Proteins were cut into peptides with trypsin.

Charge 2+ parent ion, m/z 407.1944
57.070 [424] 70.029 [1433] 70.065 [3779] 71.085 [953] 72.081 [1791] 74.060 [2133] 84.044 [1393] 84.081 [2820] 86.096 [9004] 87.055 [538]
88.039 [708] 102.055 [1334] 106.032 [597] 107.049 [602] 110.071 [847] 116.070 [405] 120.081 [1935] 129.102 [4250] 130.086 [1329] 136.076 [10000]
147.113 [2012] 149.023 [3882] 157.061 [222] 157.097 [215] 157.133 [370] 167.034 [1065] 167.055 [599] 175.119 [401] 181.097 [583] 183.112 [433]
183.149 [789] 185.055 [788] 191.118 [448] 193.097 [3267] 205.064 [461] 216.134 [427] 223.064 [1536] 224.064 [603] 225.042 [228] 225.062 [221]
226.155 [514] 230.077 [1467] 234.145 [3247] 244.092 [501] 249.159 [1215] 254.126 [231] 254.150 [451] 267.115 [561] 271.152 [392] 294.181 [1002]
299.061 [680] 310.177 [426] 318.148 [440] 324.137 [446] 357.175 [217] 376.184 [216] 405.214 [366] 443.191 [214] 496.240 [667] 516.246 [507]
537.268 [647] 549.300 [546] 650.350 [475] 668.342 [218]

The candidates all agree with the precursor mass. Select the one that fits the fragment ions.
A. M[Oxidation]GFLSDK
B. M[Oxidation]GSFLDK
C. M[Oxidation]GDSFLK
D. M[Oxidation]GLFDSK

(D)
Count the b and y ions that match: 2 for A, 2 for B, 2 for C and 5 for D.

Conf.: confident
Fragment annotation: 84.081 (imm K-17), 86.096 (imm L/I), 88.039 (imm D), 120.081 (imm F), 129.102 (y1-18), 130.086 (y1-17), 147.113 (y1), 205.064 (b2), 216.134 (y2-18), 234.145 (y2), 254.150 (b3-64), 318.148 (b3), 376.184 (int LFD), 496.240 (y4), 516.246 (b5-64)